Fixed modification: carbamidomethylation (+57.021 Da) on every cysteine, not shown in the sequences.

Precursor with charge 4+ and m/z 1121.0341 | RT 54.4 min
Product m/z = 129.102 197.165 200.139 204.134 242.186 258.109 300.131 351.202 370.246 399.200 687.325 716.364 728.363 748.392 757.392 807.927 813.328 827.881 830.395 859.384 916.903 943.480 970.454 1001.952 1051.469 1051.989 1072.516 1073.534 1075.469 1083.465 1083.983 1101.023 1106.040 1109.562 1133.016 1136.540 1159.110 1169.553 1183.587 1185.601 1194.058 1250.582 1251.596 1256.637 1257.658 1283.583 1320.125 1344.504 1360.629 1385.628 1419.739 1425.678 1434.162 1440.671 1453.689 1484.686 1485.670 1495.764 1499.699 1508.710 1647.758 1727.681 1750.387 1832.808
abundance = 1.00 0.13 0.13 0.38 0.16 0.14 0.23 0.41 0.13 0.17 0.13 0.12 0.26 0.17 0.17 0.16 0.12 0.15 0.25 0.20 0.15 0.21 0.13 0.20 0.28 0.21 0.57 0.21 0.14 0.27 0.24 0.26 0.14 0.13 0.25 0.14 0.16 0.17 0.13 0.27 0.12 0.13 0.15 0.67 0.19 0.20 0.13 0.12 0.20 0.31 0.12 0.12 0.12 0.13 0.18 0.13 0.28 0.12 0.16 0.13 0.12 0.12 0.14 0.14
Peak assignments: 204.13 y2; 351.20 y3; 728.36 y6; 1385.63 y12; 1499.70 y13; 859.38 y15++; 1832.81 y16; 916.90 y16++; 1001.95 y18++; 1083.47 y19++; 1133.02 y20++; 1360.63 y25++; 1434.16 y26++; 1484.69 y27++; 242.19 b2; 370.25 b3; 830.40 b7; 943.48 b8; 1072.52 b9; 1185.60 b10; 1256.64 b11; 757.39 b13++; 807.93 b14++; 1073.53 b19++; 129.10 y1-H2O; 1495.76 b13-H2O; 748.39 b13-H2O++; 200.14 int(AK); 258.11 int(QE); 300.13 int(NNA); 399.20 int(VNNA)
Leading candidate: KLQEESDLELAKETFGVNNAVYGIDAM(ox)NPSSRDDFTEFGK (99%)
Elemental formula: C194H298N50O70S
Mass error: +1.3 ppm
Matched intensity: 61%
Cleavages seen: 21 of 39

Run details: The specimen is from Homo sapiens. Experimental condition: clinical group: histologically normal; time: fetal; material: heart; extract: basic reversed-phase peptide fractionation; method: basic reversed-phase fractionation, LTQ Orbitrap Elite; fraction: 04. The protease used was trypsin. Fragmented by HCD.